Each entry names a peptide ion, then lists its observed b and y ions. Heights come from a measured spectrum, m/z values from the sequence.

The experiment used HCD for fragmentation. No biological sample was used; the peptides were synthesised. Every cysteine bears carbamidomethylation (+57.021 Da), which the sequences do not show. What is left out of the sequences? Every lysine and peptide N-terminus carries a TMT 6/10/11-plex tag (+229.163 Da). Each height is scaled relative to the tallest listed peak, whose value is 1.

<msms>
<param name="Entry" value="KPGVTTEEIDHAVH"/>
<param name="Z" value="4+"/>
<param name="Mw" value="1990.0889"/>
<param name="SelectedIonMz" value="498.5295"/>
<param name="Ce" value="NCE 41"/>
<moz>156.077 232.124 255.145 289.638 294.218 326.182 371.255 420.789 463.241 471.313 521.837 555.979 578.268 586.358 587.428 650.879 691.352 707.421 764.935</moz>
<i>1.000 0.090 0.120 0.040 0.180 0.100 0.440 0.400 0.060 0.410 0.230 0.030 0.080 0.350 0.160 0.210 0.030 0.030 0.140</i>
<assignment>"y1" "y4++" "y2" "y5++" "b1++" "y3" "b3++" "b4++" "y4" "b5++" "b6++" "b11+++" "y5" "b7++" "b1" "b8++" "y6" "b9++" "b10++"</assignment>
</msms>

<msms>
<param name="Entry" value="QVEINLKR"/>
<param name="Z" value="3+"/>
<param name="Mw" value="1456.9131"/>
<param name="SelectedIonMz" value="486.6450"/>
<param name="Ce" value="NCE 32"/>
<moz>175.119 358.229 436.798 457.297 550.853 586.340 642.408 699.424 813.467</moz>
<i>0.545 0.364 1.000 0.364 0.273 1.000 0.636 0.182 0.182</i>
<assignment>"y1" "b1" "y5++" "b2" "y7++" "b3" "b7++" "b4" "b5"</assignment>
</msms>

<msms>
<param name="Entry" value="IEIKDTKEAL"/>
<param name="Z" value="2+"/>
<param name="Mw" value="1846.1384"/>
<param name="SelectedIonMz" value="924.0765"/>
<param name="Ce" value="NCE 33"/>
<moz>343.254 472.297 529.337 585.381 631.890 688.432 689.440 752.953 758.489 790.487 823.011 858.529 905.514 942.639 1057.666 1262.772 1375.856 1504.899</moz>
<i>0.340 0.290 0.250 0.140 0.060 0.250 0.070 0.280 0.330 0.850 1.000 0.760 0.200 0.160 0.710 0.110 0.110 0.160</i>
<assignment>"b1" "b2" "b5++" "b3" "y7++" "y8++" "y4" "y9++" "b7++" "y5" "b8++" "b9++" "y6" "b4" "b5" "y7" "y8" "y9"</assignment>
</msms>

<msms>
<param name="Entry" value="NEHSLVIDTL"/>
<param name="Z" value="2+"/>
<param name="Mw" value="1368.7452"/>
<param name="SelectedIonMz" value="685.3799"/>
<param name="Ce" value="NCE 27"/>
<moz>233.150 348.177 405.719 455.253 461.261 473.256 511.795 560.329 569.309 610.315 619.833 697.347 810.431 909.499 1022.583 1137.610</moz>
<i>0.120 0.040 0.410 1.000 0.050 0.020 0.310 0.040 0.880 0.070 0.360 0.050 0.110 0.200 0.070 0.040</i>
<assignment>"y2" "y3" "b5++" "b6++" "y4" "b2" "b7++" "y5" "b8++" "b3" "b9++" "b4" "b5" "b6" "b7" "b8"</assignment>
</msms>

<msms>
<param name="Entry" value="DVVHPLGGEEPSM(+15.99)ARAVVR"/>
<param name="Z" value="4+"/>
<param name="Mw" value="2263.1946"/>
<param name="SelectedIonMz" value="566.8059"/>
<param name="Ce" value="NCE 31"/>
<moz>175.119 340.700 345.197 389.226 444.266 445.768 474.279 501.779 502.790 528.944 543.334 567.311 574.630 630.822 631.323 631.833 659.333 664.345 680.393 687.843 697.368 744.385 792.912</moz>
<i>0.030 0.170 0.020 0.050 0.040 0.060 0.020 0.070 0.020 0.360 0.250 1.000 0.020 0.020 0.020 0.050 0.050 0.010 0.350 0.420 0.020 0.130 0.140</i>
<assignment>"y1" "b4++" "b1" "b5++" "b2" "b6++" "b7++" "y9++" "b8++" "y15+++" "b3" "b9++" "y16+++" "y11++" "b16+++" "b10++" "y12++" "b17+++" "b4" "y13++" "b18+++" "y14++" "y15++"</assignment>
</msms>

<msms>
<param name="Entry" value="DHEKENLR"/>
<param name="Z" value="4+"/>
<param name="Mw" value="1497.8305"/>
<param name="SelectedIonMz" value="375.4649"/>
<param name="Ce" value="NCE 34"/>
<moz>175.119 241.632 288.203 306.153 323.524 345.197 366.538 402.246 404.552 444.777 482.256 509.298 531.289</moz>
<i>0.520 0.700 0.230 0.360 0.270 0.790 0.120 0.310 0.130 1.000 0.860 0.780 0.400</i>
<assignment>"y1" "b2++" "y2" "b3++" "b4+++" "b1" "b5+++" "y3" "b6+++" "y5++" "b2" "y6++" "y4"</assignment>
</msms>

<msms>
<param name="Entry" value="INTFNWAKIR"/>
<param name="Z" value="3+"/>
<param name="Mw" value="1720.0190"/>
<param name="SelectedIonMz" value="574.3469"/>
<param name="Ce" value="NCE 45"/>
<moz>175.119 288.203 343.254 358.753 451.792 457.297 508.814 558.345 632.872 645.461 689.893 705.413 716.498 819.456 902.577 1005.536 1016.620 1076.573 1163.689 1264.736 1378.779</moz>
<i>1.000 0.150 0.570 0.050 0.050 0.770 0.030 0.780 0.040 0.070 0.090 0.260 0.190 0.440 0.140 0.090 0.170 0.080 0.110 0.030 0.080</i>
<assignment>"y1" "y2" "b1" "y4++" "y5++" "b2" "y6++" "b3" "y8++" "y3" "y9++" "b4" "y4" "b5" "y5" "b6" "y6" "b7" "y7" "y8" "y9"</assignment>
</msms>